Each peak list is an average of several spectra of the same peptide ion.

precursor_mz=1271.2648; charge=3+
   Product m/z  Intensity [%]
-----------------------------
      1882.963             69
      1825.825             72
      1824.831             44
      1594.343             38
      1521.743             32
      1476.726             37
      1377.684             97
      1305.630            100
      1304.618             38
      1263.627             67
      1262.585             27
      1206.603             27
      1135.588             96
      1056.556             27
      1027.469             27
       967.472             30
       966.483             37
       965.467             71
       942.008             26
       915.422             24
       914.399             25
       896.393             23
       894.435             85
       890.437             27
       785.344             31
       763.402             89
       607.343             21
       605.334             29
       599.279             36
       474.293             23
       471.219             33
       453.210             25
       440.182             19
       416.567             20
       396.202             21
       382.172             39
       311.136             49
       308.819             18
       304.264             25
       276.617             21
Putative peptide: EAQAAQWELNYVALDGN(+0.98)IGC(+57.02)MVNGAGLAMGTMDIVK
Assignment confidence: likely, 75%
Not ruled out: EAQAAQWELN(+0.98)YVALDGNIGC(+57.02)MVNGAGLAMGTMDIVK - unlikely, 15%
From protein: Succinate--CoA ligase [ADP-forming] subunit beta (sucC, P0A836)
Peak annotations (top candidate):
311.136: b(3)-H2O
382.172: b(4)-H2O
453.210: b(5)-H2O
471.219: b(5)
474.293: y(4)
599.279: b(6)
605.334: y(5)
763.402: y(7)
785.344: b(7)
894.435: y(8)
896.393: b(8)-H2O
914.399: b(8)
965.467: y(9)
966.483: y(9)+i
967.472: y(9)+2i
1027.469: b(9)
1135.588: y(11)
1206.603: y(12)
1263.627: y(13)
1304.618: b(11)
1377.684: y(14)
1476.726: y(15)
1824.831: y(18)
1825.825: y(18)+i

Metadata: Source organism: Escherichia coli. Fragmented using HCD.